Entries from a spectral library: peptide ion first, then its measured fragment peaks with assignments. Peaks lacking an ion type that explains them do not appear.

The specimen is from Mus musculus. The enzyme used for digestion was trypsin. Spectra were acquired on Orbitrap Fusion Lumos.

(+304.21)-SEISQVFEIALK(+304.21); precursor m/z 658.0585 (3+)
  (1224.639,15) <b8>
  (1095.597,9) <b7>
  (1024.633,5) <y6>
  (948.530,73) <b6>
  (931.508,4) <b6-NH3>
  (920.535,7) <a6>
  (877.565,6) <y5>
  (849.461,100) <b5>
  (831.451,36) <b5-H2O>
  (821.467,9) <a5>
  (748.523,14) <y4>
  (721.404,30) <b4>
  (703.393,38) <b4-H2O>
  (661.383,13) <y9-NH3²⁺>
  (635.440,45) <y3>
  (634.372,56) <b3>
  (606.377,4) <a3>
  (564.403,55) <y2>
  (521.288,41) <b2>
  (451.319,77) <y1>
  (392.246,4) <b1>
  (390.202,3) <int FEI>
  (376.186,3) <int VFE>
  (305.214,9) <cleaved tag>
  (277.118,21) <int FE>
  (249.123,4) <int FE-CO>
  (247.143,4) <int VF>
  (243.133,2) <int EI>
  (219.149,4) <int VF-CO>
  (216.097,9) <int SQ>
  (215.139,3) <int EI-CO>
  (198.087,3) <int SQ-H2O>
  (185.128,2) <int IA>
  (120.080,28) <immonium F>
Match confidence: almost certain, 99%

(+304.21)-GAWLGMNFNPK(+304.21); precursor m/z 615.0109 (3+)
  (1181.610,3) <b8>
  (1034.538,13) <b7>
  (920.496,10) <b6>
  (892.502,4) <a6>
  (789.456,72) <b5>
  (732.435,27) <b4>
  (704.440,5) <a4>
  (662.415,8) <y3>
  (645.386,4) <y3-NH3>
  (619.351,56) <b3>
  (591.356,13) <a3>
  (548.372,100) <y2>
  (451.319,41) <y1>
  (433.272,26) <b2>
  (405.278,4) <a2>
  (362.235,6) <b1>
  (305.214,13) <cleaved tag>
  (303.112,4) <int GMN>
  (262.118,5) <int NF>
  (246.090,4) <int MN>
  (234.123,5) <int NF-CO>
  (189.069,4) <int GM>
  (161.074,5) <int GM-CO>
  (159.091,4) <immonium W>
  (120.080,36) <immonium F>
Match confidence: almost certain, 99%

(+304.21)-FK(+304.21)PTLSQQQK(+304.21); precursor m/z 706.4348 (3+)
  (1233.711,20) <y8>
  (922.528,15) <y5>
  (884.584,12) <b2>
  (761.449,11) <b8-NH3²⁺>
  (690.411,8) <y3-NH3>
  (641.905,8) <b6²⁺>
  (598.388,45) <b5²⁺>
  (579.378,26) <y2>
  (562.351,10) <y2-NH3>
  (541.846,13) <b4²⁺>
  (452.282,25) <b1>
  (451.319,100) <y1>
  (442.795,14) <b2²⁺>
  (424.287,16) <a1>
  (305.214,77) <cleaved tag>
  (120.080,9) <immonium F>
Match confidence: almost certain, 99%